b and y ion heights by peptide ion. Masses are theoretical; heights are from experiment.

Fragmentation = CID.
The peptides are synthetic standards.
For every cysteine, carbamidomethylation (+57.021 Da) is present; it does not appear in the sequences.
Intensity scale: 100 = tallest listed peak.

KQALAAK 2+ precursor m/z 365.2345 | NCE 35
{147.1128, 43.4} "y1"
{218.1499, 8.6} "y2"
{221.1446, 1.1} "b4++"
{237.1577, 3.7} "y5++"
{256.6632, 9.8} "b5++"
{257.1608, 14.2} "b2"
{289.1870, 10.5} "y3"
{328.1979, 11.2} "b3"
{402.2711, 8.5} "y4"
{441.2820, 13.4} "b4"
{473.3082, 42.8} "y5"
{512.3191, 20.3} "b5"
{583.3562, 37.0} "b6"
{601.3668, 100.0} "y6"

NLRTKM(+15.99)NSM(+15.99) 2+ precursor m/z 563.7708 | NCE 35
{166.0532, 40.1} "y1"
{228.1343, 23.8} "b2"
{243.1452, 5.8} "b4++"
{253.0853, 26.0} "y2"
{307.1927, 2.7} "b5++"
{367.1282, 22.6} "y3"
{372.1568, 3.4} "y6++"
{384.2354, 38.1} "b3"
{437.7318, 16.7} "b7++"
{450.2073, 40.5} "y7++"
{481.2478, 93.0} "b8++"
{485.2831, 28.8} "b4"
{506.7494, 41.2} "y8++"
{514.1636, 91.9} "y4"
{613.3780, 73.7} "b5"
{642.2585, 16.7} "y5"
{743.3062, 32.2} "y6"
{760.4134, 37.9} "b6"
{874.4564, 29.0} "b7"
{899.4073, 100.0} "y7"
{961.4884, 81.6} "b8"
{1012.4914, 4.5} "y8"

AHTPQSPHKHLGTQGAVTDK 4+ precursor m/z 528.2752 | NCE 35
{147.1128, 0.1} "y1"
{182.0974, 0.2} "y3++"
{209.1033, 25.0} "b2"
{231.6316, 1.5} "y4++"
{262.1397, 1.8} "y2"
{267.1501, 1.2} "y5++"
{268.1348, 0.2} "b5++"
{310.1510, 9.8} "b3"
{328.8385, 0.2} "b9+++"
{359.6901, 2.4} "y7++"
{360.1772, 0.6} "b7++"
{363.1874, 6.4} "y3"
{374.5248, 0.1} "b10+++"
{376.1999, 0.2} "y11+++"
{407.2037, 0.6} "b4"
{410.2140, 4.2} "y8++"
{412.2195, 1.6} "b11+++"
{428.7067, 0.7} "b8++"
{431.2267, 0.9} "b12+++"
{438.7247, 1.3} "y9++"
{462.2558, 9.2} "y4"
{464.5845, 2.8} "y13+++"
{464.9092, 7.3} "b13+++"
{492.7541, 3.1} "b9++"
{496.9354, 13.1} "y14+++"
{507.5954, 14.9} "b14+++"
{533.2930, 3.0} "y5"
{535.2623, 1.4} "b5"
{550.2816, 3.1} "b16+++"
{563.7962, 3.9} "y11++"
{590.3144, 34.2} "y6"
{616.9870, 1.3} "b18+++"
{617.8256, 2.7} "b11++"
{622.2944, 1.1} "b6"
{627.8437, 2.1} "y12++"
{634.6658, 100.0} "y18+++"
{646.3364, 4.5} "b12++"
{655.3293, 13.4} "b19+++"
{680.3521, 1.4} "y19+++"
{696.3731, 3.8} "y13++"
{696.8602, 3.8} "b13++"
{718.3730, 6.6} "y7"
{719.3471, 3.8} "b7"
{744.8995, 6.1} "y14++"
{760.8895, 0.3} "b14++"
{788.4155, 5.4} "y15++"
{819.4207, 4.1} "y8"
{824.9188, 0.7} "b16++"
{852.4448, 1.1} "y16++"
{856.4060, 0.7} "b8"
{874.4530, 1.2} "b17++"
{876.4421, 4.5} "y9"
{982.4903, 0.7} "b19++"
{984.5010, 0.4} "b9"
{989.5262, 0.7} "y10"
{1126.5851, 0.5} "y11"
{1254.6801, 0.2} "y12"

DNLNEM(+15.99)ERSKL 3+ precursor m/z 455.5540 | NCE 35
{132.1019, 0.6} "y1"
{230.0771, 31.7} "b2"
{252.1686, 2.0} "y4++"
{260.1969, 0.5} "y2"
{316.6899, 5.1} "y5++"
{343.1612, 9.5} "b3"
{347.2289, 1.1} "y3"
{390.2076, 19.6} "y6++"
{454.7289, 0.5} "y7++"
{503.3300, 11.3} "y4"
{511.7504, 88.7} "y8++"
{553.2325, 1.3} "b9++"
{568.2924, 100.0} "y9++"
{586.2467, 0.9} "b5"
{617.2800, 7.2} "b10++"
{625.3139, 1.4} "y10++"
{632.3726, 1.0} "y5"
{733.2821, 0.1} "b6"
{779.4080, 0.3} "y6"
{862.3247, 0.1} "b7"
{908.4506, 0.1} "y7"
{1105.4579, 0.1} "b9"

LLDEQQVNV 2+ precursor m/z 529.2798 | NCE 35
{227.1754, 11.1} "b2"
{232.1292, 49.4} "y2"
{331.1976, 15.5} "y3"
{342.2024, 24.0} "b3"
{459.2562, 28.6} "y4"
{471.2449, 99.6} "b4"
{587.3148, 11.3} "y5"
{599.3035, 42.5} "b5"
{716.3574, 2.2} "y6"
{727.3621, 36.2} "b6"
{826.4305, 100.0} "b7"
{831.3843, 11.0} "y7"
{940.4734, 32.6} "b8"
{944.4683, 0.8} "y8"

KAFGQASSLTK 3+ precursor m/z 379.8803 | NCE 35
{124.5839, 0.2} "y2++"
{147.1128, 13.6} "y1"
{174.1075, 0.6} "b3++"
{181.1259, 1.4} "y3++"
{200.1394, 6.7} "b2"
{202.6183, 1.9} "b4++"
{224.6419, 9.5} "y4++"
{248.1605, 13.2} "y2"
{266.6476, 100.0} "b5++"
{268.1579, 30.4} "y5++"
{302.1661, 92.7} "b6++"
{303.6765, 35.2} "y6++"
{345.6821, 33.4} "b7++"
{347.2078, 15.9} "b3"
{361.2445, 56.3} "y3"
{367.7058, 5.4} "y7++"
{389.1981, 9.4} "b8++"
{396.2165, 6.5} "y8++"
{404.2292, 23.4} "b4"
{445.7402, 12.1} "b9++"
{448.2766, 58.2} "y4"
{469.7507, 10.3} "y9++"
{496.2640, 12.5} "b10++"
{505.2693, 20.5} "y10++"
{532.2878, 58.1} "b5"
{535.3086, 94.0} "y5"
{603.3250, 20.8} "b6"
{606.3457, 77.2} "y6"
{690.3569, 1.9} "b7"
{734.4043, 0.4} "y7"
{777.3890, 0.6} "b8"
{791.4258, 0.1} "y8"
{890.4730, 0.1} "b9"

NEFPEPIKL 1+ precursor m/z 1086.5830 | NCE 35
{373.2809, 2.6} "y3"
{391.1612, 9.2} "b3"
{470.3337, 57.2} "y4"
{488.2140, 2.0} "b4"
{599.3763, 6.2} "y5"
{617.2566, 4.4} "b5"
{696.4291, 100.0} "y6"
{714.3093, 0.5} "b6"
{827.3934, 25.9} "b7"
{843.4974, 88.2} "y7"
{955.4883, 4.1} "b8"
{972.5400, 8.7} "y8"

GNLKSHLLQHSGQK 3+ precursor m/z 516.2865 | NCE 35
{147.1128, 1.4} "y1"
{172.0717, 14.4} "b2"
{207.1290, 0.8} "b4++"
{210.1161, 1.0} "y4++"
{275.1714, 2.4} "y2"
{278.6455, 5.2} "y5++"
{285.1557, 25.3} "b3"
{319.1745, 11.1} "b6++"
{332.1928, 7.8} "y3"
{342.6748, 5.3} "y6++"
{375.7165, 32.6} "b7++"
{399.2169, 25.2} "y7++"
{413.2507, 2.9} "b4"
{419.2249, 33.2} "y4"
{432.2585, 32.5} "b8++"
{455.7589, 32.6} "y8++"
{496.2878, 31.3} "b9++"
{500.2827, 8.0} "b5"
{524.2883, 6.1} "y9++"
{556.2838, 46.3} "y5"
{564.8173, 19.7} "b10++"
{567.8044, 57.6} "y10++"
{608.3333, 14.7} "b11++"
{631.8518, 63.7} "y11++"
{636.8440, 13.0} "b12++"
{637.3416, 49.2} "b6"
{684.3423, 48.4} "y6"
{688.3939, 53.7} "y12++"
{700.8733, 100.0} "b13++"
{745.4153, 1.3} "y13++"
{750.4257, 20.3} "b7"
{797.4265, 32.0} "y7"
{863.5098, 9.2} "b8"
{910.5105, 4.9} "y8"
{991.5684, 4.4} "b9"
{1047.5695, 0.8} "y9"
{1128.6272, 0.5} "b10"
{1134.6014, 0.6} "y10"
{1272.6808, 0.2} "b12"

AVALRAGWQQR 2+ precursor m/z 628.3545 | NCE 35
{175.1190, 0.8} "y1"
{242.1499, 14.0} "b3"
{256.1712, 4.4} "b5++"
{303.1775, 8.1} "y2"
{320.2005, 0.5} "b7++"
{355.2340, 7.1} "b4"
{373.1906, 0.3} "y6++"
{413.2401, 4.1} "b8++"
{431.2361, 11.9} "y3"
{451.2412, 5.5} "y7++"
{477.2694, 3.6} "b9++"
{507.7832, 8.6} "y8++"
{511.3351, 44.3} "b5"
{541.2987, 11.5} "b10++"
{543.3018, 15.1} "y9++"
{582.3722, 25.9} "b6"
{617.3154, 21.4} "y4"
{639.3937, 13.0} "b7"
{674.3369, 72.2} "y5"
{745.3740, 100.0} "y6"
{825.4730, 33.6} "b8"
{901.4751, 3.6} "y7"
{953.5316, 43.6} "b9"
{1014.5591, 3.1} "y8"
{1081.5901, 47.4} "b10"
{1085.5963, 1.1} "y9"